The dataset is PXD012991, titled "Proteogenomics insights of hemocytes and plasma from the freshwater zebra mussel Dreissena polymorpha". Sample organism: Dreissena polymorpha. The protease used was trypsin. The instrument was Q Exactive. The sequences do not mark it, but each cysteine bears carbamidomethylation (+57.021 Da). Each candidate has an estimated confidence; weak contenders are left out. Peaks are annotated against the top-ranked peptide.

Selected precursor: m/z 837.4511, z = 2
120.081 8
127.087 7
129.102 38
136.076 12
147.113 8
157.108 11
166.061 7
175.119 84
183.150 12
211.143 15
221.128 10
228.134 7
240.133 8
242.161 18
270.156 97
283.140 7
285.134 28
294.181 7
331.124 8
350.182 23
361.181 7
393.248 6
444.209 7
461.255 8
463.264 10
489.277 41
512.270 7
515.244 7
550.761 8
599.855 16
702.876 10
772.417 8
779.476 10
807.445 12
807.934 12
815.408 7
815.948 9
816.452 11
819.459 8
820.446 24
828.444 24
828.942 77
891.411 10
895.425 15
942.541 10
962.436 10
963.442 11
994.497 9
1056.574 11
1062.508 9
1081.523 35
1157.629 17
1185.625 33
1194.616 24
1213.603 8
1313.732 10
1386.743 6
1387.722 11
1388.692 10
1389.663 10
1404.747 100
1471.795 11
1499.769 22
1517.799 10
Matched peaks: {"y1 +R": 175.119, "y3 +GE": 361.181, "y4 +K": 489.277, "y7 +YNE": 895.425, "y8 +V": 994.497, "y9 +S": 1081.523, "y10 +L": 1194.616, "y12 +PL": 1404.747, "y12^2": 702.876, "b2 +[+42.0106]-AR": 270.156, "b7": 779.476, "b8 +Y": 942.541, "b9 +N": 1056.574, "b10 +E": 1185.625, "y1-H2O": 157.108, "y12-H2O": 1386.743, "y12-NH3": 1387.722, "y13-NH3^2": 772.417, "b3-NH3": 350.182, "b4-NH3": 463.264, "a2": 242.161, "a10": 1157.629, "precursor-H2O^2": 828.444, "precursor-NH3^2": 828.942, "PL-CO internal": 183.150, "PL internal": 211.143, "EKGE internal": 444.209, "Imm-Y": 136.076}
Candidates:
* [+42.0106]-ARPLLSVYNEKGER: near certain
Formula: C73H120N22O23 | Explained intensity: 65% | Taxon: Dreissena polymorpha